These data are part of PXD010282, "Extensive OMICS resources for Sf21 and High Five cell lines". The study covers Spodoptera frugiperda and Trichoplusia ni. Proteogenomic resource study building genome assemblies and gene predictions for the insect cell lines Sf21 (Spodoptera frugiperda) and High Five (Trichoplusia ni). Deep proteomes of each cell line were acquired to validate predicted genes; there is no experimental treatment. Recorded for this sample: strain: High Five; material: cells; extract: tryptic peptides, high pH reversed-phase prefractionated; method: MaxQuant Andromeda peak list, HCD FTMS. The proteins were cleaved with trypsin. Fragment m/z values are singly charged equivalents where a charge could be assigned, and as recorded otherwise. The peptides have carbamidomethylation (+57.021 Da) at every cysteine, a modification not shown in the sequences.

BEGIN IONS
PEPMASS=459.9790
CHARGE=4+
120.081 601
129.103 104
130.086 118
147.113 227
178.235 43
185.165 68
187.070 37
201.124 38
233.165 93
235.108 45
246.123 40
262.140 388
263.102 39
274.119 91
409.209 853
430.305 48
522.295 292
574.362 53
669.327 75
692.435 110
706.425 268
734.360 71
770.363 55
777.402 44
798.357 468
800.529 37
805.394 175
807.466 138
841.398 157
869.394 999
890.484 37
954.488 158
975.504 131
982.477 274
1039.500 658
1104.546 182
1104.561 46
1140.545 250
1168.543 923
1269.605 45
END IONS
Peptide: LM(ox)DRHEALGEFIFDK (confidence 99%)
Theoretical neutral mass: 1835.8876 Da; Precursor mass error: -0.4 ppm; Bonds covered: 9 of 14; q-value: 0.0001; Protein's organism: Trichoplusia ni; Precursor neutral mass: 1835.887 Da
What each peak is:
120.081	imm F
129.103	y1-H2O
130.086	y1-NH3
147.113	y1
187.070	internal GE
235.108	internal FD-CO
262.140	y2
263.102	internal FD
409.209	y3
522.295	y4
734.360	b6-CH4SO
770.363	a6
798.357	b6
805.394	b7-CH4SO
841.398	a7
869.394	b7
954.488	a8
975.504	b9-CH4SO
982.477	b8
1039.500	b9
1104.546	b10-CH4SO
1140.545	a10
1168.543	b10